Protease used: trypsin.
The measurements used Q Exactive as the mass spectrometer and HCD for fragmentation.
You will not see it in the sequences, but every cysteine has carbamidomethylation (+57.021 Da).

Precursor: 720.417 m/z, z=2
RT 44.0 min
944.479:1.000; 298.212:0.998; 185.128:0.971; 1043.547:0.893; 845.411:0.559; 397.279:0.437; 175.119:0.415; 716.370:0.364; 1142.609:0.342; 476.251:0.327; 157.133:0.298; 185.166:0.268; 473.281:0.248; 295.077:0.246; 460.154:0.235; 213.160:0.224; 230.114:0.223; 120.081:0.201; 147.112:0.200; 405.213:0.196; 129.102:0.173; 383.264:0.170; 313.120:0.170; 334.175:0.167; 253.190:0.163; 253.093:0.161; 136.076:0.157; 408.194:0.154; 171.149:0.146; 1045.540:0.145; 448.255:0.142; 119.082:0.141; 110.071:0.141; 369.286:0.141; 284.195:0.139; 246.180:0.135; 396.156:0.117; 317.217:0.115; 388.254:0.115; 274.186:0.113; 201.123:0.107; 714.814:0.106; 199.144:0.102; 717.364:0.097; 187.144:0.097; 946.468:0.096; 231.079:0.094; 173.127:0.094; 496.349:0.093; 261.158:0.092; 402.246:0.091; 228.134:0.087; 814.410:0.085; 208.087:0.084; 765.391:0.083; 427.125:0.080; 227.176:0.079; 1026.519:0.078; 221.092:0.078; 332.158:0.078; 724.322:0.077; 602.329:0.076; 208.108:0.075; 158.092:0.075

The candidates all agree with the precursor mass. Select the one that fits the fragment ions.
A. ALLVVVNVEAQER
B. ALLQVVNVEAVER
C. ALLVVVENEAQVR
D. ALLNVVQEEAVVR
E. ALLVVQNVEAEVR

Best fit: C
In terms of matched b and y ions, the counts are 9 for A, 4 for B, 14 for C, 5 for D and 9 for E.

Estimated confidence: 99%
Assigned peaks:
mz,ion
157.133,a2
158.092,y1-NH3
171.149,internal VV-CO
175.119,y1
185.128,b2
185.166,internal LV-CO
199.144,internal VV
213.160,internal LV
227.176,internal LL
228.134,internal QV
274.186,y2
298.212,b3
369.286,a4
397.279,b4
402.246,y3
473.281,y4
496.349,b5
602.329,y5
716.370,y6
845.411,y7
944.479,y8
1026.519,y9-NH3
1043.547,y9
1142.609,y10